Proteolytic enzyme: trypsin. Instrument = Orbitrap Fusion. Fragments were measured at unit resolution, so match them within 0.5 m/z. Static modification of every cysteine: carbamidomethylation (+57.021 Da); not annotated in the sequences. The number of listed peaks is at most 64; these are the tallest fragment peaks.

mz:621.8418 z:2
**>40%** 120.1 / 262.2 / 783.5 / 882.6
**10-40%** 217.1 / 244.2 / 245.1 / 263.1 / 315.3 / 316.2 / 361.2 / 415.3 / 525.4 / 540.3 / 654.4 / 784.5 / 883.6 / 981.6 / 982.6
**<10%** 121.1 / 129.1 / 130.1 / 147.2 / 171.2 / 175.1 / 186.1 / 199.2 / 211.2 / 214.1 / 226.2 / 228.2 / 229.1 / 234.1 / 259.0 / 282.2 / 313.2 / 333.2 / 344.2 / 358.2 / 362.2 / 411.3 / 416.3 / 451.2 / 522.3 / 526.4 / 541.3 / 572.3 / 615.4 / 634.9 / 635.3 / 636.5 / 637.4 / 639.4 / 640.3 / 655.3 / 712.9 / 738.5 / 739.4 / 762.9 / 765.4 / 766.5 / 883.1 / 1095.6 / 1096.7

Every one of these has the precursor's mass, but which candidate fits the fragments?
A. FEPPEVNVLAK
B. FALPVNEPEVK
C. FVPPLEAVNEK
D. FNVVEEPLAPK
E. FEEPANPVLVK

Answer: D, FNVVEEPLAPK. Number of matched b and y ions: 3 for A, 4 for B, 4 for C, 11 for D and 3 for E.

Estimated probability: 99%
Fragment matches:
129.1,y1-18
147.2,y1
226.2,y2-18
234.1,a2
244.2,y2 or b2-18
262.2,b2
315.3,y3
333.2,a3
344.2,b3-17
361.2,b3
362.2,b3 M+1
411.3,y4-17
525.4,y5
526.4,y5 M+1
572.3,b5-17
636.5,y6-18
654.4,y6
655.3,y6 M+1
765.4,y7-18
783.5,y7
784.5,y7 M+1
882.6,y8
981.6,y9
982.6,y9 M+1
1095.6,y10